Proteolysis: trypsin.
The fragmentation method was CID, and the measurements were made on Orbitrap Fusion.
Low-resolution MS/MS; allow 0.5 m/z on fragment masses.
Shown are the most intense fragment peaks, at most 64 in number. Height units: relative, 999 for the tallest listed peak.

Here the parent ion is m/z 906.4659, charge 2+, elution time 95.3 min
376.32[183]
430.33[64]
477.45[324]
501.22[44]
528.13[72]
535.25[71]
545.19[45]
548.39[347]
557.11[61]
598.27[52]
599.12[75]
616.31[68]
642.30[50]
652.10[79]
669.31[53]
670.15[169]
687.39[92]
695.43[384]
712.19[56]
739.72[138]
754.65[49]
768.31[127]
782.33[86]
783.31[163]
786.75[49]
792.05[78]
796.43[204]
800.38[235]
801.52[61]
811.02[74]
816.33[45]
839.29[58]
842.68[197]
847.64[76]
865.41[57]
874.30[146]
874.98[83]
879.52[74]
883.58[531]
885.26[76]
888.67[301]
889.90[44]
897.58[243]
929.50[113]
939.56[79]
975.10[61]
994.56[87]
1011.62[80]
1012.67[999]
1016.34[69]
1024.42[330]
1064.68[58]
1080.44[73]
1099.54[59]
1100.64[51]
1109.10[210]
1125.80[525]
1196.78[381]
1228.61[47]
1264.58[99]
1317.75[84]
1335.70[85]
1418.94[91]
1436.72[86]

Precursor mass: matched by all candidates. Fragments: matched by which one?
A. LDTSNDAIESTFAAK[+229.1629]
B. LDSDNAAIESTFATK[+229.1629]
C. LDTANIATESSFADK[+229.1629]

Answer: B
The b and y ions that match come to 4 for A, 20 for B and 10 for C.

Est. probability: 99%
Fragment ions: y1 = 376.32; y2 = 477.45; b5-NH3 = 528.13; b5 = 545.19; y3 = 548.39; b6-H2O = 598.27; b6 = 616.31; b7-H2O = 669.31; b7 = 687.39; y4 = 695.43; y5 = 796.43; b8 = 800.38; b8 isotope = 801.52; y6 = 883.58; parent-H2O^2 = 897.58; b9 = 929.50; y7-H2O = 994.56; y7 = 1012.67; b11-H2O = 1099.54; y8 = 1125.80; y9 = 1196.78; b12 = 1264.58; b13-H2O = 1317.75; b13 = 1335.70; b14 = 1436.72